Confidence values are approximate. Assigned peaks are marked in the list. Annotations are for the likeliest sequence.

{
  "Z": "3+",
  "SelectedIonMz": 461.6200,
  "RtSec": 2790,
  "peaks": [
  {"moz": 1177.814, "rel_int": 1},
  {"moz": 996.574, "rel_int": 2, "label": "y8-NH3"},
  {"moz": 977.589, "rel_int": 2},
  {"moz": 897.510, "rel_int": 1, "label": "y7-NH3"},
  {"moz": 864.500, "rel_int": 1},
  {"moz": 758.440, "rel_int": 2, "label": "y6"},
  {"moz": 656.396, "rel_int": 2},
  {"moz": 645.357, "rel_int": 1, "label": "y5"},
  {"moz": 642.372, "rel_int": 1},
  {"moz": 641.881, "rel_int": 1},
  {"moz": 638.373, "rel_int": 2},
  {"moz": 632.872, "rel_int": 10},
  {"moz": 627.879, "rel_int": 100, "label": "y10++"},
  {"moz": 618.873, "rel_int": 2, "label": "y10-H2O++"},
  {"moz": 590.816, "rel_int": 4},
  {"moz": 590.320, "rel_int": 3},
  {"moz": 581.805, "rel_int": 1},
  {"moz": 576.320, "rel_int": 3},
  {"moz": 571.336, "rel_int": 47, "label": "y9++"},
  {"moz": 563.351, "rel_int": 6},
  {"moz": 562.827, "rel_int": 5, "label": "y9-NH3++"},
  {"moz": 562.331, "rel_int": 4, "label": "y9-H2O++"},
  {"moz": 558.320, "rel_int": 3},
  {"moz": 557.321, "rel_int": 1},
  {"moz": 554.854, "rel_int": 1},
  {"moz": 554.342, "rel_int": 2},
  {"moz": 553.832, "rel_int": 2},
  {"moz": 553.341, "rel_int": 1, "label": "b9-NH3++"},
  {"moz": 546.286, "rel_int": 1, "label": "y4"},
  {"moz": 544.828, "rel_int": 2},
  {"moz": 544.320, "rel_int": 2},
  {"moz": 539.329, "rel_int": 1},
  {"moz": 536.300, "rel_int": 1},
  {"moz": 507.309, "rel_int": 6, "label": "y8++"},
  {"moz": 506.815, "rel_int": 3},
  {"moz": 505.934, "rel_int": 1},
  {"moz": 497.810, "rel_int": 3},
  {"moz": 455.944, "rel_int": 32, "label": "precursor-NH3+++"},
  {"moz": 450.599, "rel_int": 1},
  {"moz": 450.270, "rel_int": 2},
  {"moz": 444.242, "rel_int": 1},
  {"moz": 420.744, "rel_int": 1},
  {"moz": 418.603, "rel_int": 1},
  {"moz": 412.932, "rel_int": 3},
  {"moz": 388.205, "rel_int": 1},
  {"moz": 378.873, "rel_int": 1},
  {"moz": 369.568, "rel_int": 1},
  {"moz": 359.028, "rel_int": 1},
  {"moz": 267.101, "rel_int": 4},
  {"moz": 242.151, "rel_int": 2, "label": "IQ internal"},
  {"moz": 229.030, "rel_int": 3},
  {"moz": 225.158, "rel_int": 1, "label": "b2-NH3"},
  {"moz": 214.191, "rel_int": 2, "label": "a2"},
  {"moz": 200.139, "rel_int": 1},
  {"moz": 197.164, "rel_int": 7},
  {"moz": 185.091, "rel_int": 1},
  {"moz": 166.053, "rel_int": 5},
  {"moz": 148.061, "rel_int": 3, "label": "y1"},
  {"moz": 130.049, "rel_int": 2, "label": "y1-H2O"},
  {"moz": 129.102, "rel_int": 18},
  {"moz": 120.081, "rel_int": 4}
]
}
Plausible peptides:
  KIQVRLVRELE - 99%
Modifications: none
Chemical formula: C61H111N19O17
Calculated mass: 1381.8405 Da
Error: -1.7 ppm
Share of listed intensity explained: 64%
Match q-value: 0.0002
Species: Homo sapiens
Precursor neutral mass: 1381.838 Da

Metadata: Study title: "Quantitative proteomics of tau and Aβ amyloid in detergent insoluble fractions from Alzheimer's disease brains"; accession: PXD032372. This one is from Homo sapiens. Sarkosyl-insoluble pellets from frontal cortex of Alzheimer's disease brains were analysed by quantitative proteomics to measure amyloid-beta and tau peptides and their modifications. All runs are from AD brains; there is no control group. Conditions of this sample: material: frontal cortex; clinical group: Alzheimer's disease. The protein sample was treated with Lys-N for digestion. Acquired on Orbitrap Eclipse with HCD.